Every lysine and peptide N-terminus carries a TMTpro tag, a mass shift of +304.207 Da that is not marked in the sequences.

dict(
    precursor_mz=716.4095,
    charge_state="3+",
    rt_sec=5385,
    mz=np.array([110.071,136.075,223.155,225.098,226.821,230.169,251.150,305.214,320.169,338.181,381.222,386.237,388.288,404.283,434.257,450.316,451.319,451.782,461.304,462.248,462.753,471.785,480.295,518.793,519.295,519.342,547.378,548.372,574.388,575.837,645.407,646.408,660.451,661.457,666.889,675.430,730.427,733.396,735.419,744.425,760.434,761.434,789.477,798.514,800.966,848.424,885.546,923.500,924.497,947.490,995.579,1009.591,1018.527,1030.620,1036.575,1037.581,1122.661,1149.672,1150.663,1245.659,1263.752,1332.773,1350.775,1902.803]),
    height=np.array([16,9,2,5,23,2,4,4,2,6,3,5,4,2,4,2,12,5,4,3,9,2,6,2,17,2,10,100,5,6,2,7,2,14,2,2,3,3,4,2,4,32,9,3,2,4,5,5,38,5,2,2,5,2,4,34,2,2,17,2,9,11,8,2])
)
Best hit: GVLTNLGAVAVDTGIFT[-18.0106]GR (prob. 0.30); or GVLTNLGAVAVDT[-18.0106]GIFTGR (prob. 0.05)
These differ only in where the modification sits.
Annotated peaks (first sequence): 305.21 (cleaved tag) | 461.30 (b2) | 462.25 (y4) | 574.39 (b3) | 675.43 (b4) | 733.40 (y7) | 789.48 (b5) | 848.42 (y8) | 885.55 (b6-NH3) | 947.49 (y9) | 1018.53 (y10) | 1030.62 (b8) | 1245.66 (y13)

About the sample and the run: Protein cleavage by trypsin. For these measurements the instrument was Orbitrap Fusion Lumos.